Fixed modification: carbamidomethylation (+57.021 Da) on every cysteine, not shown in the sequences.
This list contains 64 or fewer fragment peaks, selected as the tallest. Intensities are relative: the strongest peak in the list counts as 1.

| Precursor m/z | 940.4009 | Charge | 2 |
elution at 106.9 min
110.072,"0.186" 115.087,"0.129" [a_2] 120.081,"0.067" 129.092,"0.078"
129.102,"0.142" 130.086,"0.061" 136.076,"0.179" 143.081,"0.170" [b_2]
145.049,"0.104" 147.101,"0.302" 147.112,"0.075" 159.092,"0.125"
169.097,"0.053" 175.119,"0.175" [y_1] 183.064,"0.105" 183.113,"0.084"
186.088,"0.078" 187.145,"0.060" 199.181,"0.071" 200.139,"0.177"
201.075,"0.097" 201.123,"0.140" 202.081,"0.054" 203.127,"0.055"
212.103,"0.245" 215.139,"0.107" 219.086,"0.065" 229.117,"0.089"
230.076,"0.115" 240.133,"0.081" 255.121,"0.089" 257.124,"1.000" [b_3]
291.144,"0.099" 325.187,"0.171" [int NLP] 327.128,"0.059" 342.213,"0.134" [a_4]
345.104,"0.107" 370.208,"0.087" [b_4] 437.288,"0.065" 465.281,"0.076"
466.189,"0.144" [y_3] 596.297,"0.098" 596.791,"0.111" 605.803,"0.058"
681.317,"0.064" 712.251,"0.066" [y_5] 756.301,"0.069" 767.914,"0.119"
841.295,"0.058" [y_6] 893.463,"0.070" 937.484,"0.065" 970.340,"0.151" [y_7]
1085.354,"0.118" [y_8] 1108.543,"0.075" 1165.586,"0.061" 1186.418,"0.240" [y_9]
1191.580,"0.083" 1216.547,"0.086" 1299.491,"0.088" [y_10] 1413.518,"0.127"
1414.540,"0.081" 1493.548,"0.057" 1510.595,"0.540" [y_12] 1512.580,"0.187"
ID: AANLPNLTDEEMDMCR (prob. 99%)
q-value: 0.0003
Observed mass: 1878.787 Da
Termini: one end was not made by the enzyme
Order not shown by the fragments: P5-N6, M12-D13, M14-C15

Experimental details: The sample analysed here came from Chlamydomonas reinhardtii. Sample conditions: strain: 21gr (CC-1690, mt+); genotype: wild type; material: cilia. Proteins were proteolysed with trypsin. Acquired on Q Exactive HF with HCD.